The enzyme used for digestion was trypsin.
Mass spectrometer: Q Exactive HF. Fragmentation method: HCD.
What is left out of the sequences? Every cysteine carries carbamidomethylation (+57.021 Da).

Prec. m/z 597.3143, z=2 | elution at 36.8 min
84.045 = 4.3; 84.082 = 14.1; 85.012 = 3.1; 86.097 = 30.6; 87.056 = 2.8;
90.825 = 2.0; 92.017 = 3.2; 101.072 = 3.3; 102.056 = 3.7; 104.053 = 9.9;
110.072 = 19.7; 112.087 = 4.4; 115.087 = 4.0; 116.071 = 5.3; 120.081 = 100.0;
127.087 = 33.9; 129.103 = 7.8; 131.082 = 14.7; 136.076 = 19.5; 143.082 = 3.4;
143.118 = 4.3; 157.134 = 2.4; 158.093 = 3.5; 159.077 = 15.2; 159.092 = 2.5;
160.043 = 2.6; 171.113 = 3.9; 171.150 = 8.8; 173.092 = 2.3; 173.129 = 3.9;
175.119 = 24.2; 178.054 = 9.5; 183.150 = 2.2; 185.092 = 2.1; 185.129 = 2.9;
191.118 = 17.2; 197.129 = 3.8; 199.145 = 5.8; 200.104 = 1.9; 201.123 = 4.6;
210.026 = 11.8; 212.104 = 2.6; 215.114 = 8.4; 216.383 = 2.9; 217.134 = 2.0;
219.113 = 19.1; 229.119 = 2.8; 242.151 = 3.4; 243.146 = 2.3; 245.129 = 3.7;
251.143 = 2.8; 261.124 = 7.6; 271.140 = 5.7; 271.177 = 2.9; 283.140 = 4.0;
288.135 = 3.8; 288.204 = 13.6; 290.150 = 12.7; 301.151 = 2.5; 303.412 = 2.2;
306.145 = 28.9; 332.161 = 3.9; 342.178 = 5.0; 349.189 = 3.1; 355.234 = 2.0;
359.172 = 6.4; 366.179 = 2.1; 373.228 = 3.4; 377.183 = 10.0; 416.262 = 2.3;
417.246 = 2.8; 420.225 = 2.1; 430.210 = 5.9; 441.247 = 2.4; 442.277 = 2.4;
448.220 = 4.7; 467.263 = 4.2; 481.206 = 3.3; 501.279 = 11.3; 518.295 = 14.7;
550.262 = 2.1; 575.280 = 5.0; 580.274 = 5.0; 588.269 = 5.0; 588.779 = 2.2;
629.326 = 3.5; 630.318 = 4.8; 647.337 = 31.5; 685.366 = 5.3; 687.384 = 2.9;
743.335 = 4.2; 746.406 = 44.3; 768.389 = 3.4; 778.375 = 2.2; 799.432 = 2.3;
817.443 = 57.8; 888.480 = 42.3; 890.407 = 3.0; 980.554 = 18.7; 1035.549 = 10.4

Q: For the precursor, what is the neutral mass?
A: 1192.614 Da; that is (m/z − 1.00728) times 2.

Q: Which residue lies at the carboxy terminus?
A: R, arginine.

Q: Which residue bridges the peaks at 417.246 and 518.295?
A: A difference of 101.049 is observed; it matches threonine (T), residue mass 101.048.

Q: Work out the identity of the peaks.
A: 175.119 = y1 +R | 288.204 = y2 +L | 417.246 = y3 +E | 518.295 = y4 +T | 647.337 = y5 +E | 746.406 = y6 +V | 817.443 = y7 +A | 888.480 = y8 +A | 1035.549 = y9 +F | 159.077 = b2 +SA | 306.145 = b3 +F | 377.183 = b4 +A | 448.220 = b5 +A | 158.093 = y1-NH3 | 271.177 = y2-NH3 | 629.326 = y5-H2O | 799.432 = y7-H2O | 288.135 = b3-H2O | 359.172 = b4-H2O | 430.210 = b5-H2O | 131.082 = a2 | 349.189 = a4 | 420.225 = a5 | 115.087 = AA-CO internal | 143.082 = AA internal | 143.118 = AV-CO internal | 171.113 = AV internal | 191.118 = AF-CO internal | 201.123 = VE-CO internal | 219.113 = AF internal | 229.119 = VE internal | 242.151 = AAV internal | 290.150 = AFA internal | 84.045 = imm. E-H2O | 86.097 = imm. L/I | 102.056 = imm. E | 112.087 = imm. R-NH3 | 120.081 = imm. F

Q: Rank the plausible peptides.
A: SAFAAVETELR (99%)

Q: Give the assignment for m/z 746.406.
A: The ion y6 gives the peak at m/z 746.406; it corresponds to the last 6 residues (VETELR), charge 1+.